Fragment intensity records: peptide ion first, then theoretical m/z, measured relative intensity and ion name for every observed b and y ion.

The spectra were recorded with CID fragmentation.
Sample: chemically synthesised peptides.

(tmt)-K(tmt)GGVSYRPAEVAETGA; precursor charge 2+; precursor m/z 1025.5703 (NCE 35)
{902.0119, 1000} = b13 2+
{981.0464, 540} = b15 2+
{752.4378, 430} = b10 2+
{837.4906, 250} = b12 2+
{887.5715, 250} = b5
{1463.7125, 240} = y15
{952.5357, 180} = b14 2+
{587.4281, 140} = b1
{801.9720, 130} = b11 2+
{1250.6012, 120} = y12
{1206.7360, 110} = b7
{800.5394, 100} = b4
{701.4710, 60} = b3
{582.2882, 50} = y11 2+
{687.9165, 50} = b9 2+
{844.4047, 50} = y9
{1050.6348, 50} = b6
{1163.5691, 50} = y11
{644.4496, 40} = b2
{1000.5058, 40} = y10
{1406.6910, 40} = y14
{1349.6696, 20} = y13
{1503.8684, 20} = b10
{1803.0165, 20} = b13
{652.3979, 10} = b8 2+
{1374.8258, 10} = b9
{1602.9368, 10} = b11
{1673.9739, 10} = b12

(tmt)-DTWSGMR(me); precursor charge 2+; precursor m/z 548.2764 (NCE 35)
{907.4181, 1000} = b6
{751.3556, 960} = y6
{776.3776, 830} = b5
{345.1971, 820} = b1
{189.1346, 400} = y1
{650.3079, 290} = y5
{719.3562, 280} = b4
{446.2448, 270} = b2
{632.3242, 200} = b3
{464.2286, 160} = y4
{377.1966, 90} = y3
{320.1751, 30} = y2
{376.1814, 10} = y6 2+

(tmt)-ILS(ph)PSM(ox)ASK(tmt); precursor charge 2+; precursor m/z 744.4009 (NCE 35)
{865.4651, 1000} = y6
{463.3078, 200} = y2
{376.2757, 190} = y1
{343.2543, 180} = b1
{456.3383, 180} = b2
{534.3448, 110} = y3
{681.3802, 110} = y4
{1025.4940, 80} = b7
{1032.4634, 80} = y7
{720.3895, 60} = b4
{1112.5260, 60} = b8
{1145.5475, 60} = y8
{623.3367, 40} = b3
{768.4123, 30} = y5
{954.4569, 30} = b6
{573.2774, 20} = y8 2+
{807.4215, 10} = b5

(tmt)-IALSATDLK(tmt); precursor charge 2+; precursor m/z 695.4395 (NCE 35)
{489.3598, 1000} = y2
{901.5192, 730} = b7
{1047.6248, 460} = y8
{863.5035, 440} = y6
{376.2757, 380} = y1
{414.2914, 360} = b2
{527.3754, 340} = b3
{343.2543, 260} = b1
{976.5876, 220} = y7
{614.4075, 190} = b4
{776.4716, 170} = y5
{705.4344, 160} = y4
{604.3867, 150} = y3
{786.4922, 150} = b6
{1014.6033, 150} = b8
{488.7975, 50} = y7 2+

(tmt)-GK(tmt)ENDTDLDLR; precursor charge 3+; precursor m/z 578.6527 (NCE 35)
{724.3831, 1000} = y10 2+
{723.8774, 720} = b9 2+
{288.2030, 460} = y2
{609.8220, 170} = b7 2+
{501.7847, 140} = b5 2+
{516.3140, 40} = y4
{387.2497, 20} = b3 2+
{732.3887, 20} = y6
{175.1190, 10} = y1
{780.4195, 10} = b10 2+

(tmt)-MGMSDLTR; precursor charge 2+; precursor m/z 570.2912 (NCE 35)
{751.3316, 1000} = b5
{389.2507, 750} = y3
{779.3716, 160} = y7
{864.4156, 150} = b6
{549.2726, 140} = b3
{390.1895, 130} = y7 2+
{965.4634, 130} = b7
{175.1190, 70} = y1
{361.2107, 60} = b1
{418.2321, 40} = b2
{636.3047, 40} = b4
{591.3097, 30} = y5
{276.1666, 20} = y2
{504.2776, 20} = y4
{722.3502, 20} = y6

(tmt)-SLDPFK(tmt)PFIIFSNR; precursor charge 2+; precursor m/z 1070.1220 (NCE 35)
{797.9690, 1000} = y11 2+
{1594.9307, 310} = y11
{545.3132, 260} = b3
{993.5516, 160} = y8
{789.4344, 60} = b5
{1146.6923, 50} = b6
{675.9084, 30} = y9 2+
{430.2863, 20} = b2
{636.3464, 20} = y5
{749.4304, 20} = y6
{752.4524, 20} = b9 2+
{808.9944, 20} = b10 2+
{855.4825, 20} = y12 2+
{1350.8096, 20} = y9
{317.2022, 10} = b1
{523.2623, 10} = y4
{882.5287, 10} = b11 2+
{912.0245, 10} = y13 2+
{983.0662, 10} = b13 2+
{1503.8976, 10} = b9
{1709.9576, 10} = y12
{1965.1250, 10} = b13